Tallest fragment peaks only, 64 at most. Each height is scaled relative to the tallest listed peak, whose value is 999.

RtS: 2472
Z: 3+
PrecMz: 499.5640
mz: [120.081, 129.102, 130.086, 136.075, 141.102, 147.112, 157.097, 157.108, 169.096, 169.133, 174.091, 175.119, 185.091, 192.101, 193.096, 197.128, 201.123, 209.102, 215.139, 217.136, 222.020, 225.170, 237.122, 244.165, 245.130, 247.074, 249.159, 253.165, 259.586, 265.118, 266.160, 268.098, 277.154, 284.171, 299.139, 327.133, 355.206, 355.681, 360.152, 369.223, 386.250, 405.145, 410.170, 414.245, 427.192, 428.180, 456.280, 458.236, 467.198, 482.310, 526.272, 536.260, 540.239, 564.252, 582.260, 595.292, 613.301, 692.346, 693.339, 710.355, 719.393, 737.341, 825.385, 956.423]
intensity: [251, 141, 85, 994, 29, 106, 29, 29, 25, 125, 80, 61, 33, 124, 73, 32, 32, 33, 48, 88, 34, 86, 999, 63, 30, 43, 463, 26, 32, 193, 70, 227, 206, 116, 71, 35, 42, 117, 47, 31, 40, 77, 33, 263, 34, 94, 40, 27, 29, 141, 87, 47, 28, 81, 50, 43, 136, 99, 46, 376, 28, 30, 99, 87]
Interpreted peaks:
y1 147.112
y2 284.171
y3 355.206
y5 526.272
y6 613.301
y7 710.355
y7^2 355.681
y8 825.385
y9 956.423
b2 265.118
b3 428.180
y1-H2O 129.102
y1-NH3 130.086
y2-H2O 266.160
y6-H2O 595.292
y7-H2O 692.346
b3-H2O 410.170
a2 237.122
int. PS-CO 157.097
int. PS 185.091
int. AH 209.102
int. LM-CO 217.136
int. LM 245.130
int. MD 247.074
int. YL-CO 249.159
int. YL 277.154
int. YY-CO 299.139
int. YY 327.133
int. PSGNA 427.192
int. PSGNAH 564.252
immonium Y 136.075
Peptide call: TYYLMDPSGNAHK
P(correct): 0.99
Modifications: none
Chemical formula: C66H97N17O21S
Mass error: -4.3 ppm
Explained intensity: 69%
Cleavages seen: 10 of 12
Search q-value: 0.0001
Neutral mass: 1495.670 Da
Stretches of unproven order: T1-Y2, G9-N10

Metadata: The sample was prepared from Mus musculus. The sample: material: male germ cells; fraction: fraction 3. Digestion: trypsin. How were the spectra acquired? On Q Exactive HF, using HCD.